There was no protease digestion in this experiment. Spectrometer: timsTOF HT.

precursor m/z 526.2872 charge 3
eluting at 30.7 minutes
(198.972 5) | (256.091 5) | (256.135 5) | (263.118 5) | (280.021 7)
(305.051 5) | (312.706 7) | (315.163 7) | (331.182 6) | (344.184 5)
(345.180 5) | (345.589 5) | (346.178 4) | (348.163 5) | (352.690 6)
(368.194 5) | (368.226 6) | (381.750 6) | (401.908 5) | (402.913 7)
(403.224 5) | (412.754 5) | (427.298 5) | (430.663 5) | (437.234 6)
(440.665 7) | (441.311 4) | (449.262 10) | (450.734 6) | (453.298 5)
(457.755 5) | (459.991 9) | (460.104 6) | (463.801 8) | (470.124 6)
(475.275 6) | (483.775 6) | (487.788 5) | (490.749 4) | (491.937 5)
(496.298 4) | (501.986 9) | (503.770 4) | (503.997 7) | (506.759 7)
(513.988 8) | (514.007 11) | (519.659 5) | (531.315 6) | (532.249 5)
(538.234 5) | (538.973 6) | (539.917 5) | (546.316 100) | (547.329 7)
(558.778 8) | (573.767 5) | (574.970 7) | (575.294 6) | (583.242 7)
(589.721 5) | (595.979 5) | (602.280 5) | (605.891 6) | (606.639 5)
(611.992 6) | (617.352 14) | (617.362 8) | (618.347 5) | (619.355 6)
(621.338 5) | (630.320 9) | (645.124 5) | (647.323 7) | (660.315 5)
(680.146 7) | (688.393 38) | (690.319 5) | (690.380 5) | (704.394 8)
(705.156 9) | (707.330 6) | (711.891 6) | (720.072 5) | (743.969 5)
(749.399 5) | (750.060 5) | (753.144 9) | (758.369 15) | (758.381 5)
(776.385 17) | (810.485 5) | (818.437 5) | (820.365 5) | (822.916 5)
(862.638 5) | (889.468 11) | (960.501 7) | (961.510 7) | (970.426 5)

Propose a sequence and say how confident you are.
1) ARQFWSLAAPQRF-[Amidated] (confidence 0.99)

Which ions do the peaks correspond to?
345.180 b5 2+
368.194 internal AAPQ
449.262 y3
546.316 y4
617.352 y5
688.393 y6
758.369 b6-H2O
776.385 b6
889.468 b7
960.501 b8
961.510 b8 isotope

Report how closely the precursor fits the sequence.
Theory gives m/z 526.2880; the error is then -1.6 ppm.